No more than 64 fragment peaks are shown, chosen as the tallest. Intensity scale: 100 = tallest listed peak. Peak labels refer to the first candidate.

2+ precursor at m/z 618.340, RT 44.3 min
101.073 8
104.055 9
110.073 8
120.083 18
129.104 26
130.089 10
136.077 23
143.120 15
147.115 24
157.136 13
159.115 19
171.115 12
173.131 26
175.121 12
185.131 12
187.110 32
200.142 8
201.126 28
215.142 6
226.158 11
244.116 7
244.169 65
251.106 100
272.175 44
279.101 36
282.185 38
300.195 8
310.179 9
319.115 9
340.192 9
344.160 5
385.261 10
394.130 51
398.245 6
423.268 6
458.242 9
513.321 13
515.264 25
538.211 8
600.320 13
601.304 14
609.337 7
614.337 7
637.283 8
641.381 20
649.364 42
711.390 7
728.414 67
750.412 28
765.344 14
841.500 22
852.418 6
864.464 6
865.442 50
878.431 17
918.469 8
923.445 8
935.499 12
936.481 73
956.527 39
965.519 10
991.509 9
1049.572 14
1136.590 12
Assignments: 129.104 y1-18 | 130.089 y1-17 | 136.077 Y immonium | 147.115 y1 | 159.115 a2 | 187.110 b2 | 282.185 b3-18 | 300.195 b3 | 310.179 y2 | 340.192 PEL internal | 423.268 y3 | 609.337 precursor-18^2+ | 649.364 y5 | 750.412 y6 | 865.442 y7 | 918.469 y8-18 | 936.481 y8 | 1049.572 y9 | 1136.590 y10
Sequence: VSIAN[Deamidated]TPELYK 99%
Elemental formula: C56H90N12O19 | Theoretical neutral mass: 1234.6445 Da | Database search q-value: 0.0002 | From protein: Peptide ABC transporter substrate-binding protein (KIJ07_01280, A0ABS7V131) | Observed mass: 1234.665 Da | Residues the ladder does not order: P7-E8

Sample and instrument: Conditions of this sample: material: bacterial cells; medium: meat simulation medium; time: exponential growth phase. For digestion, trypsin was used. Mass spectrometer Q Exactive HF-X, fragmentation HCD.